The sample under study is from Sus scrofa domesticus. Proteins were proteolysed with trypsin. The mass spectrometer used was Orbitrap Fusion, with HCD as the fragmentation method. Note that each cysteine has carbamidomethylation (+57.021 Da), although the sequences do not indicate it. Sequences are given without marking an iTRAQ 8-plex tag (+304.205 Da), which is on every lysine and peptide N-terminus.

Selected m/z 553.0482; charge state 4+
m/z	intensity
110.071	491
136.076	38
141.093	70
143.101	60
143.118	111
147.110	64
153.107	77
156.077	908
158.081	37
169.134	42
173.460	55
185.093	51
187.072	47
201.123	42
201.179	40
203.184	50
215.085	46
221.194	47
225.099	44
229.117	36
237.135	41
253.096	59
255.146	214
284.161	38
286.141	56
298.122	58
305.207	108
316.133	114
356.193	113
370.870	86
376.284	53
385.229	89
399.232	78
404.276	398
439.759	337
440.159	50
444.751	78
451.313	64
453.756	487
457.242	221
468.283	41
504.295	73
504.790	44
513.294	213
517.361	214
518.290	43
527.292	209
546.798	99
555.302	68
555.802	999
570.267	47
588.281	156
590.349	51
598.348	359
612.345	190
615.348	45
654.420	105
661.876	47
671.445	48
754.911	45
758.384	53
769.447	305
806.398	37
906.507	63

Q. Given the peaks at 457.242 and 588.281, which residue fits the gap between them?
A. The gap amounts to 131.039; the matching residue is methionine (M) at residue mass 131.040.

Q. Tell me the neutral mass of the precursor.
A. 2208.164 Da, which is the difference m/z − 1.00728 multiplied by 4.

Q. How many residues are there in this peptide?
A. It has 17 residues.

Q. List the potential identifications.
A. VIHDHFGIVEGLMTTVH
Assignment confidence: 99%

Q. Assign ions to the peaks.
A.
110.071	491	imm H
136.076	38	none
141.093	70	none
143.101	60	none
143.118	111	none
147.110	64	none
153.107	77	none
156.077	908	y1+
158.081	37	none
169.134	42	none
173.460	55	none
185.093	51	none
187.072	47	int(EG)
201.123	42	int(TV)
201.179	40	none
203.184	50	none
215.085	46	none
221.194	47	none
225.099	44	none
229.117	36	int(VE)
237.135	41	y2-H2O+
253.096	59	none
255.146	214	y2+
284.161	38	none
286.141	56	int(VEG)
298.122	58	none
305.207	108	none
316.133	114	none
356.193	113	y3+
370.870	86	b7+++
376.284	53	a1+
385.229	89	b4++
399.232	78	none
404.276	398	b1+
439.759	337	none
440.159	50	none
444.751	78	b5-H2O++
451.313	64	none
453.756	487	b5++
457.242	221	y4+
468.283	41	none
504.295	73	none
504.790	44	none
513.294	213	none
517.361	214	b2+
518.290	43	b6-H2O++
527.292	209	b6++
546.798	99	b7-H2O++
555.302	68	none
555.802	999	b7++
570.267	47	y5-H2O+
588.281	156	y5+
590.349	51	none
598.348	359	none
612.345	190	b8++
615.348	45	none
654.420	105	b3+
661.876	47	b9++
671.445	48	none
754.911	45	b11++
758.384	53	y7+
769.447	305	b4+
806.398	37	none
906.507	63	b5+

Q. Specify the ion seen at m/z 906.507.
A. The ion b5+ gives the peak at m/z 906.507; it corresponds to the first 5 residues (VIHDH), charge 1+.

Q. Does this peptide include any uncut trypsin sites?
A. None present.

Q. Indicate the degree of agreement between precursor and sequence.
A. The computed m/z is 553.0490; the error is therefore -1.4 ppm.